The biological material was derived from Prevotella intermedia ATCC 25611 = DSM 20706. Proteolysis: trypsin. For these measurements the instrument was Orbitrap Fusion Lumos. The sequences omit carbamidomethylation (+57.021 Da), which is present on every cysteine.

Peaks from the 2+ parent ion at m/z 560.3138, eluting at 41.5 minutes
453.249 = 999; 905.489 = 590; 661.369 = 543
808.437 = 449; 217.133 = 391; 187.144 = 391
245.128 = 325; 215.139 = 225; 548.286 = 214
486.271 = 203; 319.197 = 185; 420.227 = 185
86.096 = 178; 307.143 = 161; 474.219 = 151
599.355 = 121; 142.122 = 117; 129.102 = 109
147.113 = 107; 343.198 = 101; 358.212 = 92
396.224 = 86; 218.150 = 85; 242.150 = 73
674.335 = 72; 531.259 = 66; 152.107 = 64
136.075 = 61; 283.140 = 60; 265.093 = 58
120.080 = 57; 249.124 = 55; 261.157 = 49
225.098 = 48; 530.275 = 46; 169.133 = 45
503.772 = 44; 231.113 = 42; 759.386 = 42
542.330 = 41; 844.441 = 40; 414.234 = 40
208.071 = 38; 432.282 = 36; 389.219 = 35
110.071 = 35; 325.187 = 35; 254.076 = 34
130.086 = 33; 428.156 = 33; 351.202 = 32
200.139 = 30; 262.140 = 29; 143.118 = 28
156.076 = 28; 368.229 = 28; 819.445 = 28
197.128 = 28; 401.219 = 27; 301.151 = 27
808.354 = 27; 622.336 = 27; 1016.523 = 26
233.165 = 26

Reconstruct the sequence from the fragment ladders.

For the precursor at m/z 560.3138 in charge state 2+, the neutral mass is 1118.613 Da.

Starting from water plus a proton (19.018), the y series reads from the C-terminus:
y1 147.113: +128.095 = K
y2 307.143: +160.030 = C(+57.02)
y3 420.227: +113.084 = L/I
y4 548.286: +128.059 = Q
y5 661.369: +113.083 = L/I
y6 808.437: +147.068 = F
y7 905.489: +97.052 = P
From the final y ion to the whole peptide (MH+): 214.13 = a gap consistent with L/I + T

Partial sequence: <214.13>PFLQLCK. L stands for leucine or isoleucine, which have the same mass.

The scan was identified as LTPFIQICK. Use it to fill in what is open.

LT weighs 214.132, for the gap of 214.13.
Total: 1118.616 Da calculated, 1118.613 Da from the precursor.

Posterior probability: 99%
Interpreted peaks: imm. L/I = 86.096, imm. F = 120.080, y1-H2O = 129.102, y1-NH3 = 130.086, y1 = 147.113, a2 = 187.144, b2-H2O = 197.128, b2 = 215.139, int. PF-CO = 217.133, int. IQ = 242.150, int. PF = 245.128, y2 = 307.143, int. PFI = 358.212, int. FIQ = 389.219, y3 = 420.227, y7++ = 453.249, int. PFIQ = 486.271, y8++ = 503.772, y4-H2O = 530.275, y4-NH3 = 531.259, y4 = 548.286, int. PFIQI = 599.355, y5 = 661.369, int. PFIQIC = 759.386, y6 = 808.437, y7 = 905.489